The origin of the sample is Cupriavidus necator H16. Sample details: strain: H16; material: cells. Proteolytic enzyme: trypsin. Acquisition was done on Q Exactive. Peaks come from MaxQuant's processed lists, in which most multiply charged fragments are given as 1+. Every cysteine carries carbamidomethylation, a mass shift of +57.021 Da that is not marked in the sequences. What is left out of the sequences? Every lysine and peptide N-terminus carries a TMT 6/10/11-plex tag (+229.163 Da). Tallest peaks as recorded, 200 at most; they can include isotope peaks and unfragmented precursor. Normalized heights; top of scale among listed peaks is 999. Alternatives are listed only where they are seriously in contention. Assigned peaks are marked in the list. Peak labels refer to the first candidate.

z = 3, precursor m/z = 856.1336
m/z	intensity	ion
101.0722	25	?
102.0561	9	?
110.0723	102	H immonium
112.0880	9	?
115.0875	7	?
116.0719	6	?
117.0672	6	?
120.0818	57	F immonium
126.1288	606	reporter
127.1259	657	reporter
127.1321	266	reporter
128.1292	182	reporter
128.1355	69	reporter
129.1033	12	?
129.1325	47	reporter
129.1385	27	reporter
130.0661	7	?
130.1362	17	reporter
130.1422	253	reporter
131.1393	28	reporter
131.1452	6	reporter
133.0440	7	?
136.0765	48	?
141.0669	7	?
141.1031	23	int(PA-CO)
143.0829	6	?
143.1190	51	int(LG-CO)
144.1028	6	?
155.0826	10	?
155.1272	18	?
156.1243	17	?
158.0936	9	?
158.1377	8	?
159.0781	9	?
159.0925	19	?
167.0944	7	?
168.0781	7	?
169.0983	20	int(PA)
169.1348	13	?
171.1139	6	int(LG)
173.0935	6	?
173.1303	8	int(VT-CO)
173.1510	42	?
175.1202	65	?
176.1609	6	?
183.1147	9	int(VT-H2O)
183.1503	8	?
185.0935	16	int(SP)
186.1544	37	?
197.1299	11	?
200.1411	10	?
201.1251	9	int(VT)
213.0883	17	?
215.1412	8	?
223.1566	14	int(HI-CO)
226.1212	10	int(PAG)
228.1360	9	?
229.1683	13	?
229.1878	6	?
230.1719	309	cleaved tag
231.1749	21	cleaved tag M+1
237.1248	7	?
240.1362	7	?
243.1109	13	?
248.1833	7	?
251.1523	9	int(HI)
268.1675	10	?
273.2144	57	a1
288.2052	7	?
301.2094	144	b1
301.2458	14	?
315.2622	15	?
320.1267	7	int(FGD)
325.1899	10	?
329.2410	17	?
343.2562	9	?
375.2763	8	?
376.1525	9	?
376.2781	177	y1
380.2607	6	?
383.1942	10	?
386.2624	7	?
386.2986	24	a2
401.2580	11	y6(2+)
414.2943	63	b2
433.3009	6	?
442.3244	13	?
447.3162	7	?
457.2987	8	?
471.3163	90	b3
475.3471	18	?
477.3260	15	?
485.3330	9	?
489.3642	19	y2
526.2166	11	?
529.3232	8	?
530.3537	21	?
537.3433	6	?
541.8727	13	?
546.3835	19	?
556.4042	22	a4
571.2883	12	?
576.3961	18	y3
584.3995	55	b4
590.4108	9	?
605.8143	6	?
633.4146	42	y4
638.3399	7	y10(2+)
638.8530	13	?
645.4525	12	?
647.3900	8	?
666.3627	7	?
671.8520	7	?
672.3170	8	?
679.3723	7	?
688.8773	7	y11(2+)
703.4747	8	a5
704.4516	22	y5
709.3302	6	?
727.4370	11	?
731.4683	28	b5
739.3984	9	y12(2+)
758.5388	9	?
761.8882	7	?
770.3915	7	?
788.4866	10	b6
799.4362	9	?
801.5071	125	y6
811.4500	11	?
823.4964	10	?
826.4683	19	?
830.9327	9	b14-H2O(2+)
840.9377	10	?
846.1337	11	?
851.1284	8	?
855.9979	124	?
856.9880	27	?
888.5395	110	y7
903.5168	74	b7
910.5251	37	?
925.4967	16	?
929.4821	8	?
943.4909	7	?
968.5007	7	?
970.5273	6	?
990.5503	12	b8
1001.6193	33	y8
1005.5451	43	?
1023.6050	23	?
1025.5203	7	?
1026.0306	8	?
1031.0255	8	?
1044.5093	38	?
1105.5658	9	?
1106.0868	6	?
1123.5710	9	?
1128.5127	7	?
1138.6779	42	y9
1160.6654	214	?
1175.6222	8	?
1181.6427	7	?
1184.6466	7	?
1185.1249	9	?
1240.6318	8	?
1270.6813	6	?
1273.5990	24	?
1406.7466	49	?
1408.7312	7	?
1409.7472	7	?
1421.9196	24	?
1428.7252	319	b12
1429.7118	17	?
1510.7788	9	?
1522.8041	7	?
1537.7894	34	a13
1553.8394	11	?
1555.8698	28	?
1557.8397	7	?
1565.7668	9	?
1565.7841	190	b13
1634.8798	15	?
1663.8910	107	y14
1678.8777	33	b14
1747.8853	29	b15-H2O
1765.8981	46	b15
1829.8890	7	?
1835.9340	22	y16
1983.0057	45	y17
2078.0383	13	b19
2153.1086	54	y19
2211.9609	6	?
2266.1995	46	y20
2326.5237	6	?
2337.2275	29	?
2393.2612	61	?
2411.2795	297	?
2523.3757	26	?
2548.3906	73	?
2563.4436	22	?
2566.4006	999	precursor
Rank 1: ALGIFGDSVTTDHISPAGSIK plus a sodium ion in place of a proton (+21.982 Da), site not determined
Probability correct: 90%
Runners-up: none
Protein match: Aconitate hydratase (acnA, Q0K8F1) | Protein positions: 666-686 | Neutral mass: 2565.379 Da